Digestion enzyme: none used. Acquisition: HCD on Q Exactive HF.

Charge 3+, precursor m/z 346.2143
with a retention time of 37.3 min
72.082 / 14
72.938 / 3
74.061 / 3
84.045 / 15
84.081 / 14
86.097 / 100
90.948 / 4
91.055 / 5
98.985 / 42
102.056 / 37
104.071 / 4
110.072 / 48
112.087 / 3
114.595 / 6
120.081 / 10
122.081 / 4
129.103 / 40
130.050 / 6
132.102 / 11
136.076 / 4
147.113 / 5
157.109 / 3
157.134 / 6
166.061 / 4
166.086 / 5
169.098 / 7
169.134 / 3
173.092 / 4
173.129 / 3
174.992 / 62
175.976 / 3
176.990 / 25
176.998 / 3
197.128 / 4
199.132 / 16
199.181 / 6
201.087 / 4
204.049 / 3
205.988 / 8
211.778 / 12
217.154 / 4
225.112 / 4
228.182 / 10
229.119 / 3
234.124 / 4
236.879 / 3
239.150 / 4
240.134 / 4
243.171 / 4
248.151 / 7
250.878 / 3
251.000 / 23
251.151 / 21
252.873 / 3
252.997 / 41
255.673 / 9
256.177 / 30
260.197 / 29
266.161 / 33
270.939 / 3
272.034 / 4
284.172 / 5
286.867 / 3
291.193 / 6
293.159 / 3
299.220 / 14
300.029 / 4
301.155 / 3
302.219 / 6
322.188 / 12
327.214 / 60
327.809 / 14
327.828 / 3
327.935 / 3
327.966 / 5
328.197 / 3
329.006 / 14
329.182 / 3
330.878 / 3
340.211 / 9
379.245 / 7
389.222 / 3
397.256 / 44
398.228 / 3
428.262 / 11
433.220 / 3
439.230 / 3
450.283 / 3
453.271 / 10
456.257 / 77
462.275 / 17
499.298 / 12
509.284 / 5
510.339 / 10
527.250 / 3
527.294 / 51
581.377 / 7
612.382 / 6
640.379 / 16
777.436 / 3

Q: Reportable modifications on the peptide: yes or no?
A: No, none.

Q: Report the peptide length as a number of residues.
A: It contains 9 residues.

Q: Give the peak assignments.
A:
imm(L/I) 86.097
b4 456.257
b3 327.214
b5 527.294
imm(H) 110.072
y3 397.256
imm(E) 102.056
HK internal 266.161
b2 256.177
y2 260.197
LH internal 251.151
y3++ 199.132
b6 640.379
imm(E-H2O) 84.045
imm(K-NH3) 84.081
imm(V) 72.082
a3 299.220
a5 499.298
ALH internal 322.188
a4 428.262
y1 132.102
a2 228.182
y4 510.339
b8++ 453.271
y4++ 255.673
prec-H2O+++ 340.211
y5 581.377
y3-H2O 379.245
y5++ 291.193
a6 612.382
b5-H2O 509.284
AE internal 201.087
AE-CO internal 173.092
y2-NH3 243.171
b2-NH3 239.150
b7 777.436
ALHK internal 450.283
b7++ 389.222
b4-NH3 439.230
imm(R-NH3) 112.087

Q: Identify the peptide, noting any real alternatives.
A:
- RVAEALHKL, firm, 99%